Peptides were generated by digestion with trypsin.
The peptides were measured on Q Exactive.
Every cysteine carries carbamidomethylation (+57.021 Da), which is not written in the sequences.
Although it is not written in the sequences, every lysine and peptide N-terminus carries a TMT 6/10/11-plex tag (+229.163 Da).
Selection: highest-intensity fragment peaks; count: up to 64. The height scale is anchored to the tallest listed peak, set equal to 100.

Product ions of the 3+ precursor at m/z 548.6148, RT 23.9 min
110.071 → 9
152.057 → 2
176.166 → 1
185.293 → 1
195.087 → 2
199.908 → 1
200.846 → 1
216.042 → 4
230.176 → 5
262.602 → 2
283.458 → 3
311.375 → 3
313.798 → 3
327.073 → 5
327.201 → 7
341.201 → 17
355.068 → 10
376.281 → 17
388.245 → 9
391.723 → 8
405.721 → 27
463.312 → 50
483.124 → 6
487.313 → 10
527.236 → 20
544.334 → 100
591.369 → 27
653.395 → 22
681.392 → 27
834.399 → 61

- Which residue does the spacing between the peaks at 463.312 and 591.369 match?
  A gap of 128.057 fits glutamine (Q), residue mass 128.059.

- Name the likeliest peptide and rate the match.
  #1 SAVGHEY(ph)QSK (0.99)

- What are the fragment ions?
  376.281 y1; 463.312 y2; 591.369 y3; 834.399 y4; 388.245 b2; 487.313 b3; 544.334 b4; 681.392 b5; 341.201 b5^2; 405.721 b6^2; 527.236 b7^2; 653.395 a5; 110.071 immonium H; 216.042 immonium Y(ph)

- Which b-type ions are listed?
  b2, b3, b4, b5, b6 and b7.